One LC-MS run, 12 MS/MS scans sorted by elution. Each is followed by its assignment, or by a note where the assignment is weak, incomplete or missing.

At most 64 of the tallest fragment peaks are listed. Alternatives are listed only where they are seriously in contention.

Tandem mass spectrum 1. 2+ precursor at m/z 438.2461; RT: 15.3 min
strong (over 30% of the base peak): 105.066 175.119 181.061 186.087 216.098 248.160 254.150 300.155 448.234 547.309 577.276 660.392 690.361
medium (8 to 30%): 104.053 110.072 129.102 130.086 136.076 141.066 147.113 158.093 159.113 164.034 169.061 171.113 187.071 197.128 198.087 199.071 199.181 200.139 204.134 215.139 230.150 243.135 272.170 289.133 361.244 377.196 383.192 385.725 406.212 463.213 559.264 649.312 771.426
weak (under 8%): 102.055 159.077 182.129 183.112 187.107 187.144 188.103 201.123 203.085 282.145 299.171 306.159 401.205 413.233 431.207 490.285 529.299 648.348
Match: SQLGELTK (prob. 0.99)
Interpreted peaks: 147.113 [y1], 248.160 [y2], 361.244 [y3], 490.285 [y4], 547.309 [y5], 660.392 [y6], 216.098 [b2], 129.102 [y1-H2O], 130.086 [y1-NH3], 230.150 [y2-H2O], 529.299 [y5-H2O], 771.426 [y7-NH3], 385.725 [y7-H2O 2+], 198.087 [b2-H2O], 199.071 [b2-NH3], 188.103 [a2], 282.145 [int LGE-H2O], 300.155 [int LGE], 401.205 [int GELT], 102.055 [imm E]
Likely co-fragmented peptide: ANLEAAMR, charge 2, m/z 438.22; its peaks: 175.119 [y1], 186.087 [b2], 299.171 [b3], 306.159 [y2], 377.196 [y3], 448.234 [y4], 577.276 [y5], 690.361 [y6]

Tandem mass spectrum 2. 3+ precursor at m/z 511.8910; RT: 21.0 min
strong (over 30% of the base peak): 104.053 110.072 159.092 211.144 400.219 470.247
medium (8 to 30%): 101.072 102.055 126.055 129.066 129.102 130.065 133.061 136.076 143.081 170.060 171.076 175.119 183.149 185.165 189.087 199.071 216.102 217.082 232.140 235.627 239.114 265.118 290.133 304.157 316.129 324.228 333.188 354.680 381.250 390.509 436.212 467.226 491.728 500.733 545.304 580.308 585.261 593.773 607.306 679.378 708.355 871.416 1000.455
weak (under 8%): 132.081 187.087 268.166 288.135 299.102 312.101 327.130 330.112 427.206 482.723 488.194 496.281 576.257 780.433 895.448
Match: ESMWEYTHHTGR (prob. 0.99)
Interpreted peaks: 175.119 [y1], 232.140 [y2], 333.188 [y3], 470.247 [y4], 235.627 [y4 2+], 607.306 [y5], 304.157 [y5 2+], 708.355 [y6], 354.680 [y6 2+], 871.416 [y7], 436.212 [y7 2+], 1000.455 [y8], 500.733 [y8 2+], 593.773 [y9 2+], 217.082 [b2], 427.206 [y7-H2O 2+], 491.728 [y8-H2O 2+], 585.261 [y9-NH3 2+], 199.071 [b2-H2O], 330.112 [b3-H2O], 102.055 [a1], 189.087 [a2], 239.114 [int TH], 265.118 [int YT], 288.135 [int WE-CO], 316.129 [int WE], 104.053 [imm M], 110.072 [imm H], 136.076 [imm Y], 159.092 [imm W]

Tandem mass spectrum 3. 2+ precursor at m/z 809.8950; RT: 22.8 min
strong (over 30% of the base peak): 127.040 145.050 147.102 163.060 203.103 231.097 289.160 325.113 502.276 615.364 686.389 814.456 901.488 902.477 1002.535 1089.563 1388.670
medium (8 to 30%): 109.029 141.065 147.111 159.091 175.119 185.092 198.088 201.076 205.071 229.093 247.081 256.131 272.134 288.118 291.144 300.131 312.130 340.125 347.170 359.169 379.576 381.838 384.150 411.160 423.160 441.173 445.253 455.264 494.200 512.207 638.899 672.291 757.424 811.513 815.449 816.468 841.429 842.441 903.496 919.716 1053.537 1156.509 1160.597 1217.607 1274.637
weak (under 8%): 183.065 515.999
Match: TEGGGGASTSGAALGGVGGR (prob. 0.99)
Interpreted peaks: 175.119 [y1], 289.160 [y3], 445.253 [y5], 502.276 [y6], 615.364 [y7], 686.389 [y8], 757.424 [y9], 814.456 [y10], 901.488 [y11], 1002.535 [y12], 1089.563 [y13], 1160.597 [y14], 1217.607 [y15], 1274.637 [y16], 1388.670 [y18], 231.097 [b2], 288.118 [b3], 272.134 [y3-NH3], 384.150 [b5-H2O], 441.173 [b6-H2O], 512.207 [b7-H2O], 1156.509 [b15-H2O], 203.103 [a2], 229.093 [int GGGG]

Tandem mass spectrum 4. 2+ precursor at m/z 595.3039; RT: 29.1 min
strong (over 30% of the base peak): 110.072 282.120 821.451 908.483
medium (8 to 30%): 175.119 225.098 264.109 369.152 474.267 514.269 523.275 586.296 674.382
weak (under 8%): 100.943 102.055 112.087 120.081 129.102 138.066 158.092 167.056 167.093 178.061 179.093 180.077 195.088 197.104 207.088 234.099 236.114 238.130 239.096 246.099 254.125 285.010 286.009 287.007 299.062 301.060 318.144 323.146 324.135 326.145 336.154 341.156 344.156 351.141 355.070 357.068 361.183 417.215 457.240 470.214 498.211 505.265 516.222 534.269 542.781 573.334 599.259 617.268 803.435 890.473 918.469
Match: SGHSFTVLGER (prob. 0.99)
Interpreted peaks: 175.119 [y1], 361.183 [y3], 474.267 [y4], 573.334 [y5], 674.382 [y6], 821.451 [y7], 908.483 [y8], 523.275 [y9 2+], 282.120 [b3], 369.152 [b4], 516.222 [b5], 617.268 [b6], 158.092 [y1-NH3], 344.156 [y3-NH3], 457.240 [y4-NH3], 803.435 [y7-H2O], 890.473 [y8-H2O], 514.269 [y9-H2O 2+], 542.781 [y10-H2O 2+], 264.109 [b3-H2O], 351.141 [b4-H2O], 498.211 [b5-H2O], 599.259 [b6-H2O], 254.125 [a3], 341.156 [a4], 586.296 [precursor-H2O 2+], 167.093 [int GH-CO], 195.088 [int GH], 197.104 [int HS-CO], 207.088 [int HS-H2O], 225.098 [int HS], 318.144 [int SFT-H2O], 336.154 [int SFT], 102.055 [imm E], 110.072 [imm H], 112.087 [imm R-NH3], 120.081 [imm F]

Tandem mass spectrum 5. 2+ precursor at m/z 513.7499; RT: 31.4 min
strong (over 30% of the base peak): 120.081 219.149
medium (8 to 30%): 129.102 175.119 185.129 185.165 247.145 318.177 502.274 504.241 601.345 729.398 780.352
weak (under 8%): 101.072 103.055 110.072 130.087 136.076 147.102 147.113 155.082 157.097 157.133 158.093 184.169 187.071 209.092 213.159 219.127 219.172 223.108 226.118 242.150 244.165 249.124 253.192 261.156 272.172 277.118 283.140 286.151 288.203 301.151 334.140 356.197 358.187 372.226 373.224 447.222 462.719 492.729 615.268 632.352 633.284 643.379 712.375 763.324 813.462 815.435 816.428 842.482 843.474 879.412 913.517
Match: FVFEGEGNK (prob. 0.99)
Interpreted peaks: 147.113 [y1], 261.156 [y2], 318.177 [y3], 447.222 [y4], 504.241 [y5], 633.284 [y6], 780.352 [y7], 879.412 [y8], 247.145 [b2], 129.102 [y1-H2O], 130.087 [y1-NH3], 301.151 [y3-NH3], 615.268 [y6-H2O], 763.324 [y7-NH3], 219.149 [a2], 187.071 [int EG], 249.124 [int FE-CO], 277.118 [int FE], 334.140 [int FEG], 120.081 [imm F]
Likely co-fragmented peptide: LAIQVAQQR, charge 2, m/z 513.81; its peaks: 175.119 [y1], 185.129 [b2], 502.274 [y4], 601.345 [y5], 729.398 [y6], 842.482 [y7], 913.517 [y8]

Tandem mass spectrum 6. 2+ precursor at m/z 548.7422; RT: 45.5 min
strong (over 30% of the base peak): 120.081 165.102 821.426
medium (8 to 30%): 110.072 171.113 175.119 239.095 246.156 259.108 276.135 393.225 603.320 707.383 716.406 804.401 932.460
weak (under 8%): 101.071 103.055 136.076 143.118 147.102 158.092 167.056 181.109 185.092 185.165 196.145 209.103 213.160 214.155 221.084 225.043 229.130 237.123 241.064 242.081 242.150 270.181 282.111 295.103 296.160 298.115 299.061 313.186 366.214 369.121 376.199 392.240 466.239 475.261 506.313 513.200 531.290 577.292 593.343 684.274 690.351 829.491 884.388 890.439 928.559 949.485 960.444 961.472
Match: DPSIC(cam)FSDR (prob. 0.90)
Interpreted peaks: 175.119 [y1], 684.274 [y5], 884.388 [y7], 158.092 [y1-NH3], 282.111 [b3-H2O], 185.092 [a2], 120.081 [imm F]
Likely co-fragmented peptide: FQNNSLFAR, charge 2, m/z 548.78; its peaks: 246.156 [y2], 276.135 [b2], 393.225 [y3], 506.313 [y4], 593.343 [y5], 707.383 [y6], 821.426 [y7], 949.485 [y8]

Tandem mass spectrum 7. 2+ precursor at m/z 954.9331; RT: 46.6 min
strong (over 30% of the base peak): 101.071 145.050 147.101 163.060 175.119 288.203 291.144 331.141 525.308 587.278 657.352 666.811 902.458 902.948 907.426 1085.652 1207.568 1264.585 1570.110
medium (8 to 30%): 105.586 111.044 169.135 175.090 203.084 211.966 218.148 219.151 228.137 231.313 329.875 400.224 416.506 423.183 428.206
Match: AMQADQGGGSVMTSGQDIR (prob. 0.90)
Interpreted peaks: 175.119 [y1], 288.203 [y2], 907.426 [y8], 1207.568 [y12], 1264.585 [y13], 203.084 [b2], 331.141 [b3], 175.090 [a2], 101.071 [imm Q]

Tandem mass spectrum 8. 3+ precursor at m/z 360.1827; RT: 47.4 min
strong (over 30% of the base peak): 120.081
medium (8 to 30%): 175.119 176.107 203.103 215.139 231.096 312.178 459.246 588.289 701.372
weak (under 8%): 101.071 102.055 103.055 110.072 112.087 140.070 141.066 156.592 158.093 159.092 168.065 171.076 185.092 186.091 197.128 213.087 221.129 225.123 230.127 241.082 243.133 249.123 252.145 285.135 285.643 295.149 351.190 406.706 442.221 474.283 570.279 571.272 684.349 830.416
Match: FTELEFHR (prob. 0.99)
Interpreted peaks: 175.119 [y1], 312.178 [y2], 156.592 [y2 2+], 459.246 [y3], 230.127 [y3 2+], 588.289 [y4], 701.372 [y5], 351.190 [y5 2+], 830.416 [y6], 249.123 [b2], 158.093 [y1-NH3], 295.149 [y2-NH3], 442.221 [y3-NH3], 570.279 [y4-H2O], 285.643 [y4-H2O 2+], 684.349 [y5-NH3], 406.706 [y6-H2O 2+], 221.129 [a2], 203.103 [int TE-CO], 213.087 [int TE-H2O], 215.139 [int EL-CO], 225.123 [int EL-H2O], 231.096 [int TE], 243.133 [int EL], 285.135 [int FH], 102.055 [imm E], 110.072 [imm H], 112.087 [imm R-NH3], 120.081 [imm F]

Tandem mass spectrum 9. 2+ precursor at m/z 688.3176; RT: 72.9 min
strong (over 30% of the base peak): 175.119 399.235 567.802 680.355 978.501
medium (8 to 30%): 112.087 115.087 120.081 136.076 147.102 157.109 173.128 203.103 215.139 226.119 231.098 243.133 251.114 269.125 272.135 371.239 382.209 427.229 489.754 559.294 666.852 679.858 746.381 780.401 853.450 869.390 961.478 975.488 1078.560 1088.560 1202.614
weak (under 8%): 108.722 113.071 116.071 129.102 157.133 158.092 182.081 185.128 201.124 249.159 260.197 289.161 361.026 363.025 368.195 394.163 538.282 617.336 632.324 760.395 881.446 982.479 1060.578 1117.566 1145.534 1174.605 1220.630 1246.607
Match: TEYLDEYSDIK (prob. 0.90)
Interpreted peaks: 260.197 [y2], 869.390 [y7], 982.479 [y8], 1145.534 [y9], 231.098 [b2], 394.163 [b3], 129.102 [y1-H2O], 203.103 [a2], 136.076 [imm Y]

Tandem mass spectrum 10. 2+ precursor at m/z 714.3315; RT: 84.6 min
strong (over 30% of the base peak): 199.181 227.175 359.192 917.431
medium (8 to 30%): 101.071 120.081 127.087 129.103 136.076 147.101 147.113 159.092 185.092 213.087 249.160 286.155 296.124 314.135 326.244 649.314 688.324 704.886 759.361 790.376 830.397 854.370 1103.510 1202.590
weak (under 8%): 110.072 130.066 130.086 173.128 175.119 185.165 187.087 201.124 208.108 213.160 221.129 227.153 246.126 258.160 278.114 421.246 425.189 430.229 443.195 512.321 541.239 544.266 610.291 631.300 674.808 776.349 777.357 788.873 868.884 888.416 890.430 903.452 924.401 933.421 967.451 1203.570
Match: DPTFLAETQMM(ox)K (prob. 0.45); DPTFLAETQM(ox)MK (prob. 0.45)
Too few site-determining ions to place the modification firmly.
Interpreted peaks under the best match: 147.113 [y1], 425.189 [y3], 854.370 [y7], 967.451 [y8], 213.087 [b2], 314.135 [b3], 129.103 [y1-H2O], 130.086 [y1-NH3], 790.376 [y7-CH4SO], 296.124 [b3-H2O], 443.195 [b4-H2O], 185.092 [a2], 101.071 [imm Q], 120.081 [imm F]
Likely co-fragmented peptide: LLVWSAAGSNAPDK, charge 2, m/z 714.88; its peaks: 227.175 [b2], 326.244 [b3], 359.192 [y3], 430.229 [y4], 512.321 [b4], 688.324 [y7], 759.361 [y8], 830.397 [y9], 917.431 [y10], 1103.510 [y11]

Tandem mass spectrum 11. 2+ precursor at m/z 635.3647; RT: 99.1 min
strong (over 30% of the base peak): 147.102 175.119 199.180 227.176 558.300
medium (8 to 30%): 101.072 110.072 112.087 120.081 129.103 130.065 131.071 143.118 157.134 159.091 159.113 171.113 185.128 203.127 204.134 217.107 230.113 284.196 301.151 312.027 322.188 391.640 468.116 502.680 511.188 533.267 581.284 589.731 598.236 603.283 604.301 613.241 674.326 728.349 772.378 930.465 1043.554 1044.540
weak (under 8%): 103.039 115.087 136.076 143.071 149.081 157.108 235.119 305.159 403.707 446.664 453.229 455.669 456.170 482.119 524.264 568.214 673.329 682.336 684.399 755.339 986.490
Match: ILLGSLDPGAASR (prob. 0.90)
Interpreted peaks: 175.119 [y1], 558.300 [y6], 673.329 [y7], 930.465 [y10], 1043.554 [y11], 227.176 [b2], 157.108 [y1-H2O], 199.180 [a2], 230.113 [int AAS], 284.196 [int LLG], 112.087 [imm R-NH3]

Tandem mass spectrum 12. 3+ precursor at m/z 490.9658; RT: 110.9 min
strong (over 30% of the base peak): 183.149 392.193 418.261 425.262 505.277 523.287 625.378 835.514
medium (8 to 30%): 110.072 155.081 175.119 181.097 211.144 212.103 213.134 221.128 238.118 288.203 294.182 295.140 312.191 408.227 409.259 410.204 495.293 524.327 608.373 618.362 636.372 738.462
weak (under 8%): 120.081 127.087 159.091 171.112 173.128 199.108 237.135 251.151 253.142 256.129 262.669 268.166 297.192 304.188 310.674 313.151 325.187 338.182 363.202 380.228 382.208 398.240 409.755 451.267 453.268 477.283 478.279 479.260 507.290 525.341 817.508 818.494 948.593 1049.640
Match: LPGGPTLPLTVHLR (prob. 0.98)
Interpreted peaks: 175.119 [y1], 288.203 [y2], 425.262 [y3], 213.134 [y3 2+], 524.327 [y4], 262.669 [y4 2+], 625.378 [y5], 738.462 [y6], 835.514 [y7], 418.261 [y7 2+], 948.593 [y8], 1049.640 [y9], 453.268 [y13 3+], 211.144 [b2], 268.166 [b3], 325.187 [b4], 523.287 [b6], 636.372 [b7], 304.188 [y5-H2O 2+], 817.508 [y7-H2O], 818.494 [y7-NH3], 409.259 [y7-H2O 2+], 505.277 [b6-H2O], 618.362 [b7-H2O], 183.149 [a2], 297.192 [a4], 495.293 [a6], 608.373 [a7], 127.087 [int PG-CO], 155.081 [int PG], 171.112 [int PT-CO], 181.097 [int PT-H2O], 199.108 [int PT], 212.103 [int PGG], 237.135 [int VH], 238.118 [int GPT-H2O], 251.151 [int HL], 256.129 [int GPT], 294.182 [int PTL-H2O], 312.191 [int PTL], 313.151 [int GGPT], 338.182 [int TVH], 410.204 [int PGGPT], 451.267 [int LTVH], 110.072 [imm H]

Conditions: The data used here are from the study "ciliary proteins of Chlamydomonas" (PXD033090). Origin (species): Chlamydomonas reinhardtii. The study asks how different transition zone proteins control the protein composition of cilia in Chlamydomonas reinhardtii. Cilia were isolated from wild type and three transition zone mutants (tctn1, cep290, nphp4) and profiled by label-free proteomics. Conditions of this sample: strain: 21gr (CC-1690, mt+); genotype: wild type; material: cilia. The protein sample was treated with trypsin for digestion. Setup: Q Exactive HF, HCD.